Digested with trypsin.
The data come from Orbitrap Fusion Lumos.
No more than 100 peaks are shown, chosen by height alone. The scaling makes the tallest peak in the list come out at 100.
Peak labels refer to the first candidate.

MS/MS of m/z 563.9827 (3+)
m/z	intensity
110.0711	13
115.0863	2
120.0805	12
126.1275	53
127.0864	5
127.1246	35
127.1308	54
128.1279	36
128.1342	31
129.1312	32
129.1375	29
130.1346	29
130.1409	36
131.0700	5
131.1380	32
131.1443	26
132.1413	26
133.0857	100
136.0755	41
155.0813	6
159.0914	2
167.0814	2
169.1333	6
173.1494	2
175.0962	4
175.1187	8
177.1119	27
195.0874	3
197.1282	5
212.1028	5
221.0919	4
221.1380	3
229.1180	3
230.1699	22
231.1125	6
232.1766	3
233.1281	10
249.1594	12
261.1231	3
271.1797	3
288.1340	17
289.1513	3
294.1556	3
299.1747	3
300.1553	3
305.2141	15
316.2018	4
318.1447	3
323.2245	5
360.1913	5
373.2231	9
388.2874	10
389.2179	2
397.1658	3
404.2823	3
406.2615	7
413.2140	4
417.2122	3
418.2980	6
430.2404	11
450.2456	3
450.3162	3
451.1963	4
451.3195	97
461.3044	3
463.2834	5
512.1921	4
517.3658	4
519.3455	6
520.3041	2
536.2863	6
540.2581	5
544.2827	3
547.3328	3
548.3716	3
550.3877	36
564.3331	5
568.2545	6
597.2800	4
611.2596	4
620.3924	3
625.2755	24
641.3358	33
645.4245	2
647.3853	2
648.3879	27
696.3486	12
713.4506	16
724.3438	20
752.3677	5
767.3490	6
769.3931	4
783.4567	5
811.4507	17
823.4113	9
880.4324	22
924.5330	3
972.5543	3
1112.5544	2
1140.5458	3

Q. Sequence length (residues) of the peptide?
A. 13 residues.

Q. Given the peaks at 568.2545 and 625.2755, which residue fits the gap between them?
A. That is a gap of 57.0210, so it matches glycine (G) (residue mass 57.0215).

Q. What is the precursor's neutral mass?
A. Neutral mass = 3 × (m/z − 1.00728) = 1688.926 Da.

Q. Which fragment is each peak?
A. 451.3195 -> y1 +K[TMTpro], 550.3877 -> y2 +V, 713.4506 -> y3 +Y, 229.1180 -> b2 +ID, 300.1553 -> b3 +A, 568.2545 -> b5 +MH, 625.2755 -> b6 +G, 724.3438 -> b7 +V, 823.4113 -> b8 +V, 880.4324 -> b9 +G, 1140.5458 -> b11 +PY, 540.2581 -> a5, 597.2800 -> a6, 696.3486 -> a7, 1112.5544 -> a11, 294.1556 -> int HGV, 318.1447 -> int GPY, 360.1913 -> int PYV, 397.1658 -> int AMHG, 417.2122 -> int VGPY, 110.0711 -> Imm-H, 136.0755 -> Imm-Y, 305.2141 -> tag ion, 126.1275 -> reporter ion, 127.1246 -> reporter ion, 127.1308 -> reporter ion, 128.1279 -> reporter ion, 128.1342 -> reporter ion, 129.1312 -> reporter ion, 129.1375 -> reporter ion, 130.1346 -> reporter ion, 130.1409 -> reporter ion, 131.1380 -> reporter ion, 131.1443 -> reporter ion, 132.1413 -> reporter ion

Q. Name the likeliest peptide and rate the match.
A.
1. IDAMHGVVGPYVK[TMTpro] (almost certain, 99%)